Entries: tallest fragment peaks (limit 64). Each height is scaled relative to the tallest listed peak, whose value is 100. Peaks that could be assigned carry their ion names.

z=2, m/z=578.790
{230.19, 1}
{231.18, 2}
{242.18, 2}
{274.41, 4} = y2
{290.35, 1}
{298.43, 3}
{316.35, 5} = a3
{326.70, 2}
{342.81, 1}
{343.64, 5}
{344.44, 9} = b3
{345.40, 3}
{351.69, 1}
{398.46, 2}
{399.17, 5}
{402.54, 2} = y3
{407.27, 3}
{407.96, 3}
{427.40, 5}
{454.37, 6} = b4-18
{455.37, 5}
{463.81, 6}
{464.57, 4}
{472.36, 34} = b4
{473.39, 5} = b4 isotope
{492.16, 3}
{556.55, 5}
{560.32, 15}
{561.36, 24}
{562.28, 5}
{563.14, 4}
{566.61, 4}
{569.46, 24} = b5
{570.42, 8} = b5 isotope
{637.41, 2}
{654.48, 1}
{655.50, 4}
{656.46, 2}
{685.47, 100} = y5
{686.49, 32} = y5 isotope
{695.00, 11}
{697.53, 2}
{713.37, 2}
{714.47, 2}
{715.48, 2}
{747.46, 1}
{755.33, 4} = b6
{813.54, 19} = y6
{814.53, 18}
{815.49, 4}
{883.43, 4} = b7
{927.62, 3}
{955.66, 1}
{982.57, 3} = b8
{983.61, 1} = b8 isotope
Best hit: N[Deamidated]DIQPWQVR, highly likely
Modified residues: deamidation on N1
Molecular formula: C51H77N15O16
Calculated mass: 1155.5673 Da
Explained intensity: 61%
Source protein: Photosystem II CP43 reaction center protein (psbC, P09193)
Protein positions: 369-377
Organism: Synechocystis sp.
Residues the ladder does not order: N1-I3

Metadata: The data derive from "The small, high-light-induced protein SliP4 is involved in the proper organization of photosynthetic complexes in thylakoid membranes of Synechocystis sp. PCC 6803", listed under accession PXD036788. The sample was taken from Synechocystis sp. PCC 6803. The enzyme used for digestion was trypsin. Spectra were acquired on LTQ Orbitrap Velos. Low-resolution MS/MS; allow 0.5 m/z on fragment masses.